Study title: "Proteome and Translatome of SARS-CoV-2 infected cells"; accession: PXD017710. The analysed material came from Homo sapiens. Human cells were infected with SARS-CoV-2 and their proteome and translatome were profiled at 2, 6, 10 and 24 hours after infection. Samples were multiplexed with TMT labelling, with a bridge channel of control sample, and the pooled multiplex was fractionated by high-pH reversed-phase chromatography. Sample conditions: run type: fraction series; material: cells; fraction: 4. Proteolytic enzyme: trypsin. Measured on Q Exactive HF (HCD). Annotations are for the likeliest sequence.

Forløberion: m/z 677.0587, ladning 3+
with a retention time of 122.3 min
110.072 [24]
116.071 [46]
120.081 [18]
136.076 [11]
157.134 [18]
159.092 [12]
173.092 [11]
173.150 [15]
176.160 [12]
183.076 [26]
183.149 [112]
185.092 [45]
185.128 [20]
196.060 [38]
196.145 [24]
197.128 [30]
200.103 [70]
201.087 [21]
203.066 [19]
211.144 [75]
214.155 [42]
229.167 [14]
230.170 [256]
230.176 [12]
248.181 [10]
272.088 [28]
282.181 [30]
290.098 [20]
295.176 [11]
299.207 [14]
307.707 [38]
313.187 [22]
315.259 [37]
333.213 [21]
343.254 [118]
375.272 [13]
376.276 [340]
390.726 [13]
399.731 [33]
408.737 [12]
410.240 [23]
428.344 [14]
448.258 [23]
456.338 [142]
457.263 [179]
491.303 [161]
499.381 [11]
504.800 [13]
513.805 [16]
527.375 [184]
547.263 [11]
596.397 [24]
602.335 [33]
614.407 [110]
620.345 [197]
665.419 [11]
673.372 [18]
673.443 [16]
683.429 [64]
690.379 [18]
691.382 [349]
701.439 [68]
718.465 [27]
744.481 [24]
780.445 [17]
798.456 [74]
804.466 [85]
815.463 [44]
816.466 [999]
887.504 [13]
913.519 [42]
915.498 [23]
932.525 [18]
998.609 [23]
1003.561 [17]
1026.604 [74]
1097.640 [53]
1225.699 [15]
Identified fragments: 157.134 (int LA-CO); 173.092 (int AE-CO); 183.076 (int AE-H2O); 183.149 (int PL-CO); 185.128 (int LA); 200.103 (int AQ); 201.087 (int AE); 203.066 (int SD); 211.144 (int PL); 230.170 (whole tag); 272.088 (int SSD-H2O); 282.181 (int PLA); 290.098 (int SSD); 313.187 (int LAQ); 315.259 (a1); 343.254 (b1); 376.276 (y1); 410.240 (int PLAQ); 428.344 (a2); 456.338 (b2); 491.303 (y2); 499.381 (a3); 527.375 (b3); 596.397 (b4-H2O); 602.335 (y3-H2O); 614.407 (b4); 620.345 (y3); 673.372 (y4-H2O); 673.443 (a5); 683.429 (b5-H2O); 691.382 (y4); 701.439 (b5); 798.456 (b6-H2O); 804.466 (y5); 816.466 (b6); 913.519 (b7); 915.498 (y6-NH3); 932.525 (y6); 998.609 (a8); 1003.561 (y7); 1026.604 (b8); 1097.640 (b9); 1225.699 (b10)
Rank 1: [+229.1629]-LLASSDPLAQIAEDK[+229.1629]
Conf.: 99%
Calculated mass: 2028.1509 Da; Error: +1.7 ppm; Matched intensity: 82%; Cleavages seen: 14 of 14; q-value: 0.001; Protein: Mannose-6-phosphate isomerase (MPI, P34949); Residues: 30-44; Species: Homo sapiens; Measured neutral mass: 2028.154 Da; Residues whose order the peaks leave open: none